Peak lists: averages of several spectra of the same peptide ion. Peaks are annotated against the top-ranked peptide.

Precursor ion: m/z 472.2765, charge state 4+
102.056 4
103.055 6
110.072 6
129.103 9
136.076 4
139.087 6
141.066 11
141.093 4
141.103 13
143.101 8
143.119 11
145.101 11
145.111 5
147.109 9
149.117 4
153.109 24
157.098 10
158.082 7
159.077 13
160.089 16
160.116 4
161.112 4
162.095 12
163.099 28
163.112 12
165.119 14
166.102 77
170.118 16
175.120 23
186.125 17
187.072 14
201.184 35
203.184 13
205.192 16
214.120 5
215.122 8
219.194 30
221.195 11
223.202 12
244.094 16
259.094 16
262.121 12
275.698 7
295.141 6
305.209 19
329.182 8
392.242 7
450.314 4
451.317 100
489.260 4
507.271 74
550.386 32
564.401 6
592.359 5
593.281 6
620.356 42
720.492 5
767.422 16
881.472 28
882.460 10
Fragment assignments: 244.094: int. N(deam)AG, 275.698: y2²⁺, 305.209: cleaved tag, 392.242: b1, 451.317: y1, 489.260: b2-H2O, 507.271: b2, 550.386: y2, 592.359: a3, 620.356: b3, 720.492: y4, 767.422: b4, 881.472: b5
Top hit: (itraq8)-SDLFNVN(deam)AGIVK(itraq8)
ID confidence: moderate, 75%
Other possibilities: (itraq8)-SDLFN(deam)VNAGIVK(itraq8) (very low, 25%)
The fragments leave the site open.
Protein match: Malate dehydrogenase (mdh, P61889)
Location: 88-99
Organism: Escherichia coli

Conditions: Derived from Escherichia coli. Fragmentation was done with HCD.